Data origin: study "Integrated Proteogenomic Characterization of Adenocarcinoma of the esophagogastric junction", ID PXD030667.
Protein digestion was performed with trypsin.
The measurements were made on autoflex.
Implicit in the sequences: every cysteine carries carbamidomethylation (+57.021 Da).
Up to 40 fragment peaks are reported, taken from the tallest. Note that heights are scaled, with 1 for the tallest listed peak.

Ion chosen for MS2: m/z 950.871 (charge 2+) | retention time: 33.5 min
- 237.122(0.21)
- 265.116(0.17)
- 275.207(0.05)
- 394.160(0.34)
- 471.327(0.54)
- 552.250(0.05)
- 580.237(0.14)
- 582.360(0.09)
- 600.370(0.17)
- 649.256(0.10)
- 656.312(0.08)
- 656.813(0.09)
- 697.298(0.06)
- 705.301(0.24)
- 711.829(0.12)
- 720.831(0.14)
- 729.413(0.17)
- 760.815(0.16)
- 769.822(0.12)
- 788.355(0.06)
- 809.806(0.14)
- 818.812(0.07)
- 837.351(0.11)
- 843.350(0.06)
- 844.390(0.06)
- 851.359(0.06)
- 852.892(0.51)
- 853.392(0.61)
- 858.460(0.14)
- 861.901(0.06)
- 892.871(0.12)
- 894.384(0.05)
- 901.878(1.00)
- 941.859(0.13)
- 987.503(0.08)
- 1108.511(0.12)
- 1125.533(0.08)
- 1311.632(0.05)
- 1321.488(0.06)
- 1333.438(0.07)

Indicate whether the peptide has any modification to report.
Yes, this peptide has phosphorylation on S5 and phosphorylation on S6.

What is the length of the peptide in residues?
14 residues.

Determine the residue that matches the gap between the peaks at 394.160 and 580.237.
The spacing of 186.077 matches tryptophan (W), whose residue mass is 186.079.

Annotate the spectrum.
  275.21 y2+
  471.33 y4+
  600.37 y5+
  729.41 y6+
  858.46 y7+
  987.50 y8+
  1321.49 y10+
  818.81 y12++
  265.12 b2+
  394.16 b3+
  580.24 b4+
  582.36 y5-H2O+
  705.30 y11-H3PO4++
  769.82 y12-H3PO4++
  809.81 y12-H2O++
  851.36 y13-H3PO4++
  649.26 b5-H3PO4+
  237.12 a2+
  901.88 prec-H3PO4++
  941.86 prec-H2O++

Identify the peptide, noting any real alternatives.
TYEWS(ph)S(ph)EEEEPVKK [confident]

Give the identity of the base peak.
The annotation at m/z 901.878 is prec-H3PO4++, which stands for the whole peptide after loss of phosphoric acid.

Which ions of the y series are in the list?
y2, y4, y5, y6, y7, y8, y10 and y12.

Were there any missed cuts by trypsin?
Yes: after K13 (1 in all).

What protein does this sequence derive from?
Atlastin-1 (ATL1, Q8WXF7), residues 18 to 31.